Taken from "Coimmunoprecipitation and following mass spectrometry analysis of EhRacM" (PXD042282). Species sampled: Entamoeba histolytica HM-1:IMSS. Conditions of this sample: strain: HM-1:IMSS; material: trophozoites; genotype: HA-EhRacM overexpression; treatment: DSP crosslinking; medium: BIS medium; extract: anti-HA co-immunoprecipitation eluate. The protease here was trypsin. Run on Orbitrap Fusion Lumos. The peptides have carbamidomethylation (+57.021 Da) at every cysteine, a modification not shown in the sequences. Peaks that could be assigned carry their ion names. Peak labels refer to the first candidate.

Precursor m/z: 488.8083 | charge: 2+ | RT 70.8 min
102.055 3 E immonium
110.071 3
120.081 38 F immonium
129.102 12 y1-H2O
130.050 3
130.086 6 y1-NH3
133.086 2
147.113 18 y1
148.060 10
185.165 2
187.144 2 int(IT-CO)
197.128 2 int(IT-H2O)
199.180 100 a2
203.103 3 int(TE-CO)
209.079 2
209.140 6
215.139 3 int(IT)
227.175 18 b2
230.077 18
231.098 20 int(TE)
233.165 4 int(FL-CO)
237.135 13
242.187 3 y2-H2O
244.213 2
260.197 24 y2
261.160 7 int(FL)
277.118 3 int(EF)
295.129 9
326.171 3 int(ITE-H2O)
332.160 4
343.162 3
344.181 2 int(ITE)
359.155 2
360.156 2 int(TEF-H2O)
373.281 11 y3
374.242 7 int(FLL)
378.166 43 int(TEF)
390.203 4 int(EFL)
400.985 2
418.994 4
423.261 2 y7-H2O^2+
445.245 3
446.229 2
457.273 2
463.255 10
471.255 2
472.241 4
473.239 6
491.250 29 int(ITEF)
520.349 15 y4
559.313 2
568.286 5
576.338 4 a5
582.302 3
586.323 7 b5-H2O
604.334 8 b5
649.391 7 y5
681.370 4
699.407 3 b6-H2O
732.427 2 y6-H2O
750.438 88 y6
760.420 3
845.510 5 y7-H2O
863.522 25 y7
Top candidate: IITEFLLK [0.99]
Calculated monoisotopic mass: 975.6005 Da | From protein: 14-3-3 protein 2 (EHI_098280, P42649) | Location: 103-110 | Precursor neutral mass: 975.602 Da | Residues the ladder does not order: none